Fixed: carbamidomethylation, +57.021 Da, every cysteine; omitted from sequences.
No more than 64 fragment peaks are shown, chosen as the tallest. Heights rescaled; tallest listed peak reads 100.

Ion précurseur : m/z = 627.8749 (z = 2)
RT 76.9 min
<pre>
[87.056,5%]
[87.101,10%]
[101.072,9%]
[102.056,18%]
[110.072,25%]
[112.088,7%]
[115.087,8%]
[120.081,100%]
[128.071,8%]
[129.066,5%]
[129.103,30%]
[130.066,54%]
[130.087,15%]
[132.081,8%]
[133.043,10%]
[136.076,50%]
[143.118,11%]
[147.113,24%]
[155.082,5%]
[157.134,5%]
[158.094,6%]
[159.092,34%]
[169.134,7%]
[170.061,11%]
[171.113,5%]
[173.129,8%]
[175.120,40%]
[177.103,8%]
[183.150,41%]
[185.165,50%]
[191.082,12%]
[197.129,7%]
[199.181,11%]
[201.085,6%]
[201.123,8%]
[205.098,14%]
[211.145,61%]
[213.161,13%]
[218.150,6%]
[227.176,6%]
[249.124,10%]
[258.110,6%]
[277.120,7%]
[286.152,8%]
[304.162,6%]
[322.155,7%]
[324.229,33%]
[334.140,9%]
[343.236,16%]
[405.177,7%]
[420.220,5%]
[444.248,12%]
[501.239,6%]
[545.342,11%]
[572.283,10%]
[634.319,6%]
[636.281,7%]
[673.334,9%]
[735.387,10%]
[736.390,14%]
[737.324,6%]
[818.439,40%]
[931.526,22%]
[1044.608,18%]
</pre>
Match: PLLIGTDVSLAR
Assignment confidence: 85%
Other possibilities: another sequence or form [15%]
Modifications: none; Elemental formula: C56H99N15O17; Matched intensity: 27%; Protein: DDB1- and CUL4-associated factor 1 (DCAF1, Q9Y4B6); Location: 820-831; Protein's organism: Homo sapiens
Peak identities: 112.088 Imm-R-NH3 | 158.094 y1-NH3 | 175.120 y1 | 183.150 a2 | 211.145 b2 | 324.229 b3 | 545.342 y5 | 818.439 y8 | 931.526 y9 | 1044.608 y10

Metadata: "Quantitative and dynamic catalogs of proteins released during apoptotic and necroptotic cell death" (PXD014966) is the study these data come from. Sample origin: Homo sapiens. Experimental condition: time: 1 h; method: label-free. Protease for the digest: trypsin. The technique used to fragment the peptides was HCD.